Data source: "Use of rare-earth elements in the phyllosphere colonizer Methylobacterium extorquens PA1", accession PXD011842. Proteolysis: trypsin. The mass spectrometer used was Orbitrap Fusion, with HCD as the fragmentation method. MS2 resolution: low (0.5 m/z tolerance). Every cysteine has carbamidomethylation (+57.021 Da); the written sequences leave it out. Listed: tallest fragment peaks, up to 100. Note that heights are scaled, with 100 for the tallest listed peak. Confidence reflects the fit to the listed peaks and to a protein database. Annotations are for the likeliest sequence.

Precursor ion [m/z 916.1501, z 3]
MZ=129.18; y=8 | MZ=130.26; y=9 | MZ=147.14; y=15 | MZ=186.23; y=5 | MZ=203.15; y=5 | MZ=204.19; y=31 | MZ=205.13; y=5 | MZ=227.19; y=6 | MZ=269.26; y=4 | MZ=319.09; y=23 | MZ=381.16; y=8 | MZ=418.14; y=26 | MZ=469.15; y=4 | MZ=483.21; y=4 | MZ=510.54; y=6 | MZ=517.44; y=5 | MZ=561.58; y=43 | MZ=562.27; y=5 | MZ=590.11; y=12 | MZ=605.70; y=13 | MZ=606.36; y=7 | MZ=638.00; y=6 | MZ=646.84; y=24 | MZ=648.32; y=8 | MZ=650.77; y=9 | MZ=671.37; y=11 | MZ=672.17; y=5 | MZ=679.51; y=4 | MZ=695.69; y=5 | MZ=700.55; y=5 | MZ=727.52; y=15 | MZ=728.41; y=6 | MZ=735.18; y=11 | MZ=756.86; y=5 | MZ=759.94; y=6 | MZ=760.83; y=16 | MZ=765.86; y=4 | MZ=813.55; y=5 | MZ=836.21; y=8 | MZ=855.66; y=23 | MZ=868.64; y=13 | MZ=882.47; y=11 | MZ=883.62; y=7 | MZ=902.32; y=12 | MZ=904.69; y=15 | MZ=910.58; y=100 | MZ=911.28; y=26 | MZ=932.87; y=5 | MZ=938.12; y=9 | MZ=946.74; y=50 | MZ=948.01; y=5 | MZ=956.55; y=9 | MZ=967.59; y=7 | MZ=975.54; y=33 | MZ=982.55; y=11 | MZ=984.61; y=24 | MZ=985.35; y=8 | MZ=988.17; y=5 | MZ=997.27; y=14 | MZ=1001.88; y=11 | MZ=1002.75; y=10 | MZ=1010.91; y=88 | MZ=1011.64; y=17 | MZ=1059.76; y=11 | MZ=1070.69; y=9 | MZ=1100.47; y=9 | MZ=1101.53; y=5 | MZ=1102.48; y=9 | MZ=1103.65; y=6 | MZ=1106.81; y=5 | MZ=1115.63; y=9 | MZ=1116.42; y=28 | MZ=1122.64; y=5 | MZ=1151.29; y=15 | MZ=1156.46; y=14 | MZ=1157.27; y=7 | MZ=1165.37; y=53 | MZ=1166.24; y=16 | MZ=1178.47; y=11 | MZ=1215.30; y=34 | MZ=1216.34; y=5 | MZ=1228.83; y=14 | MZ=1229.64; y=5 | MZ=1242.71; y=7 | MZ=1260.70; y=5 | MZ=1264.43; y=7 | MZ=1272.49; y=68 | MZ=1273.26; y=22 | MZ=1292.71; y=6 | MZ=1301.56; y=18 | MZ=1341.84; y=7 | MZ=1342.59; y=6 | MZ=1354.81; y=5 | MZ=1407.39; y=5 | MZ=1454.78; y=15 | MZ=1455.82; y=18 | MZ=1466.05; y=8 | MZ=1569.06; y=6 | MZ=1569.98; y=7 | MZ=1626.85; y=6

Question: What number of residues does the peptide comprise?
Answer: The peptide is 26 residues long.

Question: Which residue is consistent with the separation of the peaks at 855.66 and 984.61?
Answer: Peak-to-peak difference 128.95; matches glutamate (E), residue mass 129.04.

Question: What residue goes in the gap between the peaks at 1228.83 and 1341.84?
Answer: Gap: 113.01 | Match: leucine or isoleucine (L/I) | Residue mass: 113.08

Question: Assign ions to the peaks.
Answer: y1 147.14; y2 204.19; y3 319.09; y4 418.14; y5 517.44; y7 727.52; y9 855.66; y10 984.61; y11^2 561.58; y12 1178.47; y12^2 590.11; y13 1292.71; y13^2 646.84; y15^2 759.94; b3 381.16; b6 735.18; b9 1070.69; b11 1228.83; b12 1341.84; b13 1454.78; b15^2 813.55; b17^2 946.74; b19^2 1010.91; b21^2 1115.63; b22^2 1165.37; b24^2 1272.49; y1-H2O 129.18; y1-NH3 130.26; y2-H2O 186.23; y10-NH3 967.59; b12^2 or y20^3 671.37; precursor-H2O^3 910.58; y7 13C 728.41; b11 13C 1229.64

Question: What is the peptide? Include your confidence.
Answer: [Gln->pyro-Glu]-QLRPAWTFSTGLLNGHEGAPLVVDGK
Confidence: 99%

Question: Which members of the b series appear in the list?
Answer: b3, b6, b9, b11, b12, b13, b15, b17, b19, b21, b22 and b24.